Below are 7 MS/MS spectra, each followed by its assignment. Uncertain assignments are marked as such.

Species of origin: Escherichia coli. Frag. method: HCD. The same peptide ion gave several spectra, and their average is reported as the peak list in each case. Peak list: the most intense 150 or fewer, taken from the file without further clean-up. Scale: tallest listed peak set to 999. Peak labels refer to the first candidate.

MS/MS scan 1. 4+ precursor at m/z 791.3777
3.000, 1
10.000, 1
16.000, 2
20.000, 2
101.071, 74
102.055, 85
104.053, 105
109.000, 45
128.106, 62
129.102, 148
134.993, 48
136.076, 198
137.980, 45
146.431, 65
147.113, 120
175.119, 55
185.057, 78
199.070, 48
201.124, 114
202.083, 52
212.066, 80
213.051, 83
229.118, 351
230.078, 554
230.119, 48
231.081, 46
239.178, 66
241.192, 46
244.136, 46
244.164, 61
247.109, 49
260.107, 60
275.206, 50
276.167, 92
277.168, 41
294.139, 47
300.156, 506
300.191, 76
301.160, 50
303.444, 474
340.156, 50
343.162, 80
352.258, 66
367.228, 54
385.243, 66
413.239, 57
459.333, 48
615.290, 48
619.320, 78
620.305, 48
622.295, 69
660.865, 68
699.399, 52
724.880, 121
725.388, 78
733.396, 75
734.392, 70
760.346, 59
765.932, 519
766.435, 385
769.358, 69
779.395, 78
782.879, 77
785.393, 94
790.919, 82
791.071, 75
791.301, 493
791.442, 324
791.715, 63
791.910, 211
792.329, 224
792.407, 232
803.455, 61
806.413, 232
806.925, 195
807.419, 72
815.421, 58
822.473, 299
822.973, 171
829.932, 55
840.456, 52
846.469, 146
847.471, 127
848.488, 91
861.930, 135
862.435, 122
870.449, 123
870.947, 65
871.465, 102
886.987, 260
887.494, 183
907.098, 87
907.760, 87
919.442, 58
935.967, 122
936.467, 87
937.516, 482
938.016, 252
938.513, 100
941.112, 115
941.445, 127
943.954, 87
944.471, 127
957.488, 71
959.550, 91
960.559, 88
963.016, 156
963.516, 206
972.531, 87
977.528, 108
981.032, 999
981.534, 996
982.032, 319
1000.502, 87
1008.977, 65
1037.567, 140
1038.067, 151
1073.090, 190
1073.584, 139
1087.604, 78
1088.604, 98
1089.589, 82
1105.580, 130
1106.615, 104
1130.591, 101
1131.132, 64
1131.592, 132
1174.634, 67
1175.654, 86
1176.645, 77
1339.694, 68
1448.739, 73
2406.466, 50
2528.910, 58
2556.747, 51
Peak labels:
147.113  y1+ +K
275.206  y2+ +K
459.333  y4+ +AL
848.488  y7+ +ELM[Oxidation]
977.528  y8+ +E
1105.580  y9+ +Q
1448.739  y12+ +ETL
724.880  y12++
806.413  y13++ +Y
870.449  y14++ +Q
935.967  y15++ +M
1000.502  y16++ +E
907.098  y22+++
230.078  b2+ +DN
343.162  b3+ +L
129.102  y1-H2O+
1087.604  y9-H2O+
861.930  y14-NH3++
212.066  b2-H2O+
213.051  b2-NH3+
202.083  a2+
101.071  imm Q
102.055  imm E
104.053  imm M
136.076  imm Y
231.081  b2+ iso1
725.388  y12++ iso1
806.925  y13++ iso1
807.419  y13++ iso2
862.435  y14-NH3++ iso1
870.947  y14++ iso1
936.467  y15++ iso1
1088.604  y9-H2O+ iso1
Putative peptide: DNLTM[Oxidation]EKSDLEMQYETLQEELM[Oxidation]ALKK (fairly confident, 90%); or DNLTMEKSDLEM[Oxidation]QYETLQEELM[Oxidation]ALKK (doubtful, 5%)
The doubt is over which residue is modified.
PTMs: oxidation on M5 and oxidation on M22

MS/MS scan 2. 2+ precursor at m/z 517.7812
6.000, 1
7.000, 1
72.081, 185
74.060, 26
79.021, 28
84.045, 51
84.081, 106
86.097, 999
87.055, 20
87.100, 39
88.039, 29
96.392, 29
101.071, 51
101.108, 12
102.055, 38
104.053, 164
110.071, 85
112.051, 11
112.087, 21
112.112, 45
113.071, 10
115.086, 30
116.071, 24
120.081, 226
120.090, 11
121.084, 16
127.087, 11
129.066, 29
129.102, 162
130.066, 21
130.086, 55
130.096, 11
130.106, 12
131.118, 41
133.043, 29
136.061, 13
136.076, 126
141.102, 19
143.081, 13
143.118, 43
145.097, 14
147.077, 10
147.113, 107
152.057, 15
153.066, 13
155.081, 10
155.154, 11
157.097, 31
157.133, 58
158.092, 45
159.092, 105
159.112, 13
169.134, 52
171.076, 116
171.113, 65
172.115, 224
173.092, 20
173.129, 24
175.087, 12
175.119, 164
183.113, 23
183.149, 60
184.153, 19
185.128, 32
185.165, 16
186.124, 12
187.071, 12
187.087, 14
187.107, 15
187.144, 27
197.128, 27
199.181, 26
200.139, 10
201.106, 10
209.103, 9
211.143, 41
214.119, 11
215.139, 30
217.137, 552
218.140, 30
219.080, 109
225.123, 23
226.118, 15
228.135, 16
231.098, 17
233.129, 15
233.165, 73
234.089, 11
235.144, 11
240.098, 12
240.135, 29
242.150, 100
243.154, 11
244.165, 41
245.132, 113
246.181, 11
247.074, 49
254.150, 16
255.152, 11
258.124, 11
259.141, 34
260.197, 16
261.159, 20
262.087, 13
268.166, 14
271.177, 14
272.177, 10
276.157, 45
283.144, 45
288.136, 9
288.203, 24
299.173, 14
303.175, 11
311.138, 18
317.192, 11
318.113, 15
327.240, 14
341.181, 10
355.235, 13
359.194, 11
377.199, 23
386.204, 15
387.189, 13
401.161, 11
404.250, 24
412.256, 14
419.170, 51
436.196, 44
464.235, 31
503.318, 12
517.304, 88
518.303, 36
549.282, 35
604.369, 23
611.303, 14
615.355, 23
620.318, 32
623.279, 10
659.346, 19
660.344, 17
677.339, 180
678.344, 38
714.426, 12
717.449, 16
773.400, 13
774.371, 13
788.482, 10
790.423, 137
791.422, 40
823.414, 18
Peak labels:
147.113  y1+ +K
246.181  y2+ +V
404.250  y4+ +TG
503.318  y5+ +V
604.369  y6+ +T
717.449  y7+ +I
788.482  y8+ +A
247.074  b2+ +DM
318.113  b3+ +A
129.102  y1-H2O+
130.086  y1-NH3+
88.039  a1+
219.080  a2+
359.194  int(TVTG)
72.081  imm V
74.060  imm T
84.081  imm K-NH3
86.097  imm L/I
101.108  imm K
104.053  imm M
87.100  imm L/I iso1
Putative peptide: DMAITVTGVK (confident, 99%)
PTMs: none

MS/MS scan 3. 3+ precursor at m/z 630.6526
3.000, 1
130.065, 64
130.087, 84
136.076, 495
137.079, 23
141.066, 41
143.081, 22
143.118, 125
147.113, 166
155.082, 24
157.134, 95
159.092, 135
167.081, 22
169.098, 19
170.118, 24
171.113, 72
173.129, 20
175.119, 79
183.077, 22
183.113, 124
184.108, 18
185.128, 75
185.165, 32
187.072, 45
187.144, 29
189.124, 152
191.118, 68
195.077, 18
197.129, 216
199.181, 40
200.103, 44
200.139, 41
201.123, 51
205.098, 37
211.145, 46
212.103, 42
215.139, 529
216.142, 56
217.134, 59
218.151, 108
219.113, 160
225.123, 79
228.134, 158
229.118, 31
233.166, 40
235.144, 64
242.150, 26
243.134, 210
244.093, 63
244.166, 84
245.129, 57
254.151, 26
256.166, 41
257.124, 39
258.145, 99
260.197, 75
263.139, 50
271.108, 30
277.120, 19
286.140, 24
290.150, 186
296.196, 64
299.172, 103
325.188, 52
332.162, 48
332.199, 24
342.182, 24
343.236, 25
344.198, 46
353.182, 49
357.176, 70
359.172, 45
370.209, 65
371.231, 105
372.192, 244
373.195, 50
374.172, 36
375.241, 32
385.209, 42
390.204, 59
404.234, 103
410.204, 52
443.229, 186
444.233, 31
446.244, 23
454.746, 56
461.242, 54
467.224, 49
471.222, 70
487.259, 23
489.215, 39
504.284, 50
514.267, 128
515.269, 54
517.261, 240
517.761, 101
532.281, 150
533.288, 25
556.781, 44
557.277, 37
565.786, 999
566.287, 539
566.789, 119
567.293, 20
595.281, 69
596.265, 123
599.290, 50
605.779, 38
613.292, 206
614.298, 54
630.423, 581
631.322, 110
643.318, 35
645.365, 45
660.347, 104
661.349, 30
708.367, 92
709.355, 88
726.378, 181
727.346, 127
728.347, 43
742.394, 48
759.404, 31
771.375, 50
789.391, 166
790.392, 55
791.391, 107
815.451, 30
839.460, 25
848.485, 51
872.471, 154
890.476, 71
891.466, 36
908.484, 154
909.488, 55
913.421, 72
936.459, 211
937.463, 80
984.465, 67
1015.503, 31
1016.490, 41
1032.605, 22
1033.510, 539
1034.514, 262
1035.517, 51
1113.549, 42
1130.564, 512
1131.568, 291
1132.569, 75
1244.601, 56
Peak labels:
147.113  y1+ +K
218.151  y2+ +A
404.234  y3+ +W
660.347  y5+ +QQ
789.391  y6+ +E
936.459  y7+ +F
1033.510  y8+ +P
517.261  y8++
1130.564  y9+ +P
565.786  y9++
243.134  b2+ +EL
390.204  b3+ +F
461.242  b4+ +A
532.281  b5+ +A
645.365  b6+ +L
130.087  y1-NH3+
200.139  y2-H2O+
201.123  y2-NH3+
643.318  y5-NH3+
771.375  y6-H2O+
1015.503  y8-H2O+
1016.490  y8-NH3+
1113.549  y9-NH3+
556.781  y9-H2O++
225.123  b2-H2O+
372.192  b3-H2O+
443.229  b4-H2O+
514.267  b5-H2O+
215.139  a2+
504.284  a5+
143.081  int(AA)
157.134  int(AL-CO)
185.128  int(AL)
191.118  int(FA-CO)
217.134  int(PF-CO)
219.113  int(FA)
229.118  int(LN[Deamidated])
245.129  int(PF)
256.166  int(AAL)
257.124  int(QQ)
277.120  int(FE)
290.150  int(FAA)
332.199  int(LFA)
342.182  int(PPF)
374.172  int(PFE)
471.222  int(PPFE)
599.290  int(PPFEQ)
727.346  int(PPFEQQ)
159.092  imm W
216.142  a2+ iso1
373.195  b3-H2O+ iso1
444.233  b4-H2O+ iso1
515.269  b5-H2O+ iso1
517.761  y8++ iso1
533.288  b5+ iso1
557.277  y9-H2O++ iso1
566.287  y9++ iso1
566.789  y9++ iso2
567.293  y9++ iso3
661.349  y5+ iso1
728.347  int(PPFEQQ) iso1
790.392  y6+ iso1
937.463  y7+ iso1
1034.514  y8+ iso1
1035.517  y8+ iso2
1131.568  y9+ iso1
1132.569  y9+ iso2
Putative peptide: ELFAALN[Deamidated]PPFEQQWAK (confident, 99%)
PTMs: deamidation on N7

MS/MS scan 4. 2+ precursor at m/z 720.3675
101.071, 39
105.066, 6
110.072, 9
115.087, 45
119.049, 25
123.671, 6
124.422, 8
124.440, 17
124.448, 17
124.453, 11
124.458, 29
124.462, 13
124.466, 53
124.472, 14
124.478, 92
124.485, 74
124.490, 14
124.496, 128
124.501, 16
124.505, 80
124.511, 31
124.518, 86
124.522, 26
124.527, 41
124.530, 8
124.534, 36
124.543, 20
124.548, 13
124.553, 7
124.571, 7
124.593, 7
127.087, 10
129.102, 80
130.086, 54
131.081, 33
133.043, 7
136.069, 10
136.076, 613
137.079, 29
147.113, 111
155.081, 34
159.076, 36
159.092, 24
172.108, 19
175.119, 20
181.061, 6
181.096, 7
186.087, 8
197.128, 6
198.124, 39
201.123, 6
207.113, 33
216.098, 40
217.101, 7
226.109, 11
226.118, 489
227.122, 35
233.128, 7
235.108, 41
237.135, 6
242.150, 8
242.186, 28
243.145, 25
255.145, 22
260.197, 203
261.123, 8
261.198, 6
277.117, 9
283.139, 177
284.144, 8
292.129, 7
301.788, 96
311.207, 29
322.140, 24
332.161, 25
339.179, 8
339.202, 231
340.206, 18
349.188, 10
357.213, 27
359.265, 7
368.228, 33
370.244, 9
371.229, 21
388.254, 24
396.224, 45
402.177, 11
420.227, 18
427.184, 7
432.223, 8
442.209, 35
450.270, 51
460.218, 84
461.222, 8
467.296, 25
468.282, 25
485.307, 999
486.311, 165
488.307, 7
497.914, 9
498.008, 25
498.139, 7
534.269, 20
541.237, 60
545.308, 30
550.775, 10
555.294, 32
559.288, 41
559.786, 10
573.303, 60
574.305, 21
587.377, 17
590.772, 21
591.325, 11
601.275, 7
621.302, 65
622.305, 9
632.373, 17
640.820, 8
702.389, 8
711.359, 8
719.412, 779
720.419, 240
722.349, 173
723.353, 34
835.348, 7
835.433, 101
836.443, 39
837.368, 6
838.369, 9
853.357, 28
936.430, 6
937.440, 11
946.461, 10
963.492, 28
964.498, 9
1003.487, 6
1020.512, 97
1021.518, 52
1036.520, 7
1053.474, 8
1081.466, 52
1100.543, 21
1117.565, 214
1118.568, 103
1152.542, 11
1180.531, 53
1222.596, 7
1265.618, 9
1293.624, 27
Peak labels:
147.113  y1+ +K
260.197  y2+ +L
359.265  y3+ +V
488.307  y4+ +E
587.377  y5+ +V
591.325  y9++
601.275  b4+
853.357  b6+ +HD
427.184  b6++
1081.466  b8+ +VE
541.237  b8++
1180.531  b9+ +V
590.772  b9++
1293.624  b10+ +L
129.102  y1-H2O+
130.086  y1-NH3+
242.186  y2-H2O+
835.348  b6-H2O+
1053.474  a8+
1152.542  a9+
1265.618  a10+
711.359  precursor-H2O++
110.072  imm H
159.092  imm W
261.198  y2+ iso1
Putative peptide: EEWRHDVEVLK (fairly confident, 90%)
PTMs: none

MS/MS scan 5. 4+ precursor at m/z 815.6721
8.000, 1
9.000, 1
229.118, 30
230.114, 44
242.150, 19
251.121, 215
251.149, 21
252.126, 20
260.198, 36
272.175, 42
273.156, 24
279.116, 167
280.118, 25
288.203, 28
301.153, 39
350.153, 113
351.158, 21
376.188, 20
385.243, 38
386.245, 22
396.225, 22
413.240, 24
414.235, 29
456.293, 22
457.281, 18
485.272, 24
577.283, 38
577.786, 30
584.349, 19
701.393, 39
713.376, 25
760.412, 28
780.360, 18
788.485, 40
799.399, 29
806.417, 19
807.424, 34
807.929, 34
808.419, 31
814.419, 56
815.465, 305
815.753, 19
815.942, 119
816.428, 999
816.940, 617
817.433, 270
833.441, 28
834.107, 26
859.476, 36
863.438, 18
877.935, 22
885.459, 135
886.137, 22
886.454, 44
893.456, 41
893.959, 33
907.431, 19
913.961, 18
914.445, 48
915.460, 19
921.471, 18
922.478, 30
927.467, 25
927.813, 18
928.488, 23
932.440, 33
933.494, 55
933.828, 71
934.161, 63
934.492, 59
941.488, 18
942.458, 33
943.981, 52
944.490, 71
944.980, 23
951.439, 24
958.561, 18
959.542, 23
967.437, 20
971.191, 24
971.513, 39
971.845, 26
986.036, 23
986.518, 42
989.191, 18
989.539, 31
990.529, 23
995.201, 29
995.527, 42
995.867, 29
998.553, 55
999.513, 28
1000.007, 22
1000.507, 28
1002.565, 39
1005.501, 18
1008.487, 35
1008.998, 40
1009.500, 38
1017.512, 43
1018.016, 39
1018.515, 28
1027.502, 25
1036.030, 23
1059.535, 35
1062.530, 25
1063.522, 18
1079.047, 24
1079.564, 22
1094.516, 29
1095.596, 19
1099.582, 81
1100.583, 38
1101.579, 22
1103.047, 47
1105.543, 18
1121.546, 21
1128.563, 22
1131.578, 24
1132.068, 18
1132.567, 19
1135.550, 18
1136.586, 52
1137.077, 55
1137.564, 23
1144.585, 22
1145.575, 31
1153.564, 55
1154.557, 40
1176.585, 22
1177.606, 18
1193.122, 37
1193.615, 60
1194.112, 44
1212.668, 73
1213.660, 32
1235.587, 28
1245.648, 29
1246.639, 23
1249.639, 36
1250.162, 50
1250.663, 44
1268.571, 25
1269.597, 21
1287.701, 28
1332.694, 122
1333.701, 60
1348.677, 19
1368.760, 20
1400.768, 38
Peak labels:
713.376  y6+
885.459  y8+ +AT
1099.582  y10+ +TI
1212.668  y11+ +L
1368.760  y13+ +GV
893.456  y17++
943.981  y18++ +T
1017.512  y19++ +F
998.553  b9+
1131.578  b21++
1005.501  b28+++
886.454  y8+ iso1
893.959  y17++ iso1
944.490  y18++ iso1
944.980  y18++ iso2
1018.016  y19++ iso1
1018.515  y19++ iso2
1100.583  y10+ iso1
1101.579  y10+ iso2
1132.068  b21++ iso1
1132.567  b21++ iso2
1213.660  y11+ iso1
Putative peptide: EASN[Deamidated]VRRLADLFTNDTSGVLTIATTHTQAR (leaning, 80%); or EASNVRRLADLFTN[Deamidated]DTSGVLTIATTHTQAR (doubtful, 5%)
The doubt is over which residue is modified.

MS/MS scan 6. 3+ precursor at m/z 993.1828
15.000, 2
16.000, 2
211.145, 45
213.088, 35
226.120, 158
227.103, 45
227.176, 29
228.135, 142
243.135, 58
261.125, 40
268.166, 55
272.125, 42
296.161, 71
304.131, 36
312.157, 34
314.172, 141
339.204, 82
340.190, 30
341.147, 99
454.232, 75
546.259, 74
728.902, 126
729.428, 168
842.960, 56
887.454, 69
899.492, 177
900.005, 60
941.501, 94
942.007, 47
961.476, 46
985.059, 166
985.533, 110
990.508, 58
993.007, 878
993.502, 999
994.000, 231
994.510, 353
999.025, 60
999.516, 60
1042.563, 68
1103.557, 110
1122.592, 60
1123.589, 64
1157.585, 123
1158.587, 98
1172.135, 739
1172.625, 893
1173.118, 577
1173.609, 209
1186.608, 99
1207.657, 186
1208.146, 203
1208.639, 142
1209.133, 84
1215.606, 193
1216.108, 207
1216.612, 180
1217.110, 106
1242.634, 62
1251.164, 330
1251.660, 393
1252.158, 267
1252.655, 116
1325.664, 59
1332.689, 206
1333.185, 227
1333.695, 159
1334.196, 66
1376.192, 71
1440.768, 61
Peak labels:
729.428  y6+
1242.634  y11+
728.902  y13++ +LT
842.960  y15++ +LD
899.492  y16++ +I
1123.589  y20++
1172.135  y21++ +P
1207.657  y22++ +A
1251.164  y23++ +S
1332.689  y24++ +Y
314.172  b3+ +EAL
1325.664  y12-H2O+
296.161  b3-H2O+
546.259  b5-H2O+
211.145  int(LP)
227.176  int(IL)
261.125  int(PY)
268.166  int(LPG)
900.005  y16++ iso1
1172.625  y21++ iso1
1173.118  y21++ iso2
1173.609  y21++ iso3
1208.146  y22++ iso1
1208.639  y22++ iso2
1209.133  y22++ iso3
1251.660  y23++ iso1
1252.158  y23++ iso2
1252.655  y23++ iso3
1333.185  y24++ iso1
1333.695  y24++ iso2
1334.196  y24++ iso3
Putative peptide: EALYSAPYDAVILDLTLPGMDGRDILR (fairly confident, 90%)
PTMs: none

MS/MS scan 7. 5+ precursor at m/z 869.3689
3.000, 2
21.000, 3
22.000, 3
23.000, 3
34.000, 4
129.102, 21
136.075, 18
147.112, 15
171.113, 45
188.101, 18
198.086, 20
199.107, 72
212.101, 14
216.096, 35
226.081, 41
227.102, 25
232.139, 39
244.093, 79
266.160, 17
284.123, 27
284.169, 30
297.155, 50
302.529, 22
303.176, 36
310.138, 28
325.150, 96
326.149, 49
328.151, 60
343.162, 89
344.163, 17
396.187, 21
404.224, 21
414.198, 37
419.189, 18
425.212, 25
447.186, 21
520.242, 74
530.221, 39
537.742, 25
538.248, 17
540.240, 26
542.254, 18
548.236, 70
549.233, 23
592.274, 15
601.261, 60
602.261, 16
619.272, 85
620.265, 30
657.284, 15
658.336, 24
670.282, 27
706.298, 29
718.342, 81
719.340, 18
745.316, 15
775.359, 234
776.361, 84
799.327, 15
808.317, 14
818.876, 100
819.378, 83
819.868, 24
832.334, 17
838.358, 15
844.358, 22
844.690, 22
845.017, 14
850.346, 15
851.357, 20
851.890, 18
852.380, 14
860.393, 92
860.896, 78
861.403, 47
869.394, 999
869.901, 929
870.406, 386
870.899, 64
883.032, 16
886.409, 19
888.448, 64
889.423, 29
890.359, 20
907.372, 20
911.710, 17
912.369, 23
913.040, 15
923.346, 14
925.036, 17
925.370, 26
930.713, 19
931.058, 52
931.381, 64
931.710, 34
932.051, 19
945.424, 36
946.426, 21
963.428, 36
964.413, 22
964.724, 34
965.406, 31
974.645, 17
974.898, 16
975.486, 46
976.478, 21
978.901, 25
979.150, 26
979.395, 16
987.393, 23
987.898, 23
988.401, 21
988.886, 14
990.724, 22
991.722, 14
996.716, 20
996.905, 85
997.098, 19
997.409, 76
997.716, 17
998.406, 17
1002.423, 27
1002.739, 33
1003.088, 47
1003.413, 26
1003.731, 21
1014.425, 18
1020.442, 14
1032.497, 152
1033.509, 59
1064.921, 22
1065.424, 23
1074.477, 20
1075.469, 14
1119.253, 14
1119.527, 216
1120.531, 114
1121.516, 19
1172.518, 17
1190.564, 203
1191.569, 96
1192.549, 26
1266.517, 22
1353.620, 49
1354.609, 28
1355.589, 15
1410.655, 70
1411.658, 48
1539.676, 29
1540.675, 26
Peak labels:
147.112  y1+ +K
284.169  y2+ +H
542.254  y4+ +EE
657.284  y5+ +D
886.409  y7+ +TK
1074.477  y9+ +GM
537.742  y9++
890.359  y16++
1064.921  y19++ +HPD
844.358  y23+++
911.710  y25+++ +SD
930.713  y26+++ +G
964.413  y27+++ +T
1002.423  y28+++ +N
244.093  b2+ +EN
343.162  b3+ +V
414.198  b4+ +A
129.102  y1-H2O+
266.160  y2-H2O+
1172.518  y10-NH3+
987.393  y18-H2O++
226.081  b2-H2O+
325.150  b3-H2O+
396.187  b4-H2O+
216.096  a2+
326.149  b3-H2O+ iso1
344.163  b3+ iso1
538.248  y9++ iso1
844.690  y23+++ iso1
845.017  y23+++ iso2
931.058  y26+++ iso1
931.381  y26+++ iso2
931.710  y26+++ iso3
987.898  y18-H2O++ iso1
988.401  y18-H2O++ iso2
1065.424  y19++ iso1
1075.469  y9+ iso1
Putative peptide: ENVAPNNVDNN[Deamidated]GVNTGSDGTMLHPDGSSMNNDGMTKDEEHK (tentative, 40%); or ENVAPN[Deamidated]NVDNNGVNTGSDGTMLHPDGSSMNNDGMTKDEEHK (doubtful, 15%); or ENVAPNN[Deamidated]VDNNGVNTGSDGTMLHPDGSSMNNDGMTKDEEHK (doubtful, 15%); or ENVAPNNVDN[Deamidated]NGVNTGSDGTMLHPDGSSMNNDGMTKDEEHK (doubtful, 10%)
The doubt is over which residue is modified.